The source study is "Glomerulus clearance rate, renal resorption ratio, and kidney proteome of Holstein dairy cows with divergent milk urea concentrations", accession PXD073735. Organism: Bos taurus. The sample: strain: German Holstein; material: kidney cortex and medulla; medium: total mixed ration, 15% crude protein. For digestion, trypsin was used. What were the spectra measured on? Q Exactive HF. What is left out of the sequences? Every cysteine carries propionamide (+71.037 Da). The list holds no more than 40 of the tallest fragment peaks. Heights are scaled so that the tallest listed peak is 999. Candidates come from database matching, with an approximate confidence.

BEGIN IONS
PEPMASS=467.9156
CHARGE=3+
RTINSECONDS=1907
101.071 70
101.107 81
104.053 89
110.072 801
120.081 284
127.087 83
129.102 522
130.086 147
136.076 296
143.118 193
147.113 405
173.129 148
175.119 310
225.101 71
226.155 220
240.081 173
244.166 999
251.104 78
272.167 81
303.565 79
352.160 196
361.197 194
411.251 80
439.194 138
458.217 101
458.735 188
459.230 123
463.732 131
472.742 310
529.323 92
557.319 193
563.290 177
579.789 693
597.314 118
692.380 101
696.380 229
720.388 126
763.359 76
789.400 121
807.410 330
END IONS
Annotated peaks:
101.107  immonium K
110.072  immonium H
120.081  immonium F
129.102  y1-H2O
130.086  y1-NH3
136.076  immonium Y
147.113  y1
226.155  y2-H2O
244.166  y2
251.104  internal YS
352.160  internal HVD
361.197  b3
439.194  internal SHVD
463.732  b8-H2O++
472.742  b8++
529.323  a5
557.319  b5
579.789  b10++
720.388  b6
789.400  b7-H2O
807.410  b7
Assignment: RGFPVYSHVDPK
Est. probability: 0.99
PTMs: none
Precursor error: +3.5 ppm
Bonds covered: 7 of 11
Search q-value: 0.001
Source protein: Glycine N-acyltransferase (GLYAT, Q2KIR7)
Protein positions: 256-267
Organism: Bos taurus
Observed mass: 1400.725 Da
Residues the ladder does not order: R1-F3, P4-V5, V9-D10